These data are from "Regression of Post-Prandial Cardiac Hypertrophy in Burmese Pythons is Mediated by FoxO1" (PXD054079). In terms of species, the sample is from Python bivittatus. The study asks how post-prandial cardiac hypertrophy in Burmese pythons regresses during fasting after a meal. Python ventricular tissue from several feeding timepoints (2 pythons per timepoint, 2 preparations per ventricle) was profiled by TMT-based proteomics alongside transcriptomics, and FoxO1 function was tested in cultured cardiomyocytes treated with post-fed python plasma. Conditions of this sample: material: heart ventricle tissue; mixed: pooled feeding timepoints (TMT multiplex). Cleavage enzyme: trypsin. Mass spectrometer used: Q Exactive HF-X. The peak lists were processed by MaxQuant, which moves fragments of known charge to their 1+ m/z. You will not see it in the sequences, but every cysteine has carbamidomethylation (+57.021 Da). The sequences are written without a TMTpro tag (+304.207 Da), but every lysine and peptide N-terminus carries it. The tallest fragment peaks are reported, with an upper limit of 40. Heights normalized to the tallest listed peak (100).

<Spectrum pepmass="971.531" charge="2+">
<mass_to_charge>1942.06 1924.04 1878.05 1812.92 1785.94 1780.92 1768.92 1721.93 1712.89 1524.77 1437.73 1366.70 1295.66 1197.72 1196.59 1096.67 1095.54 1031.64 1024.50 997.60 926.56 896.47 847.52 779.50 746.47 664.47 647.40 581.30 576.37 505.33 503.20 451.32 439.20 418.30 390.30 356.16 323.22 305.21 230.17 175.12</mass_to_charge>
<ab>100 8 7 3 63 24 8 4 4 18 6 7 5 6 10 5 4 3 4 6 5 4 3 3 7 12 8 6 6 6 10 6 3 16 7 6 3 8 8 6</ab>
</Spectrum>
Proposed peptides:
  LSAAVTALNSESTFAR (prob. 99%)
Modifications: only the fixed ones; Elemental formula: C78[13C]7H141N21[15N]2O28; Intensity explained: 54%; Source protein: Citrate synthase (CS, A0A9F2Q3X3); Species: Python bivittatus; Neutral mass: 1941.047 Da; Order not shown by the fragments: N9-E11, S12-A15
Labelled peaks: 1942.06: prec, 1524.77: y15, 418.30: b1, 1196.59: y11, 647.40: b4, 305.21: whole tag, 1366.70: y13, 390.30: a1, 746.47: b5, 175.12: y1, 505.33: b2, 1437.73: y14, 576.37: b3, 581.30: y5, 1295.66: y12, 1095.54: y10, 1024.50: y9, 847.52: b6, 1031.64: b8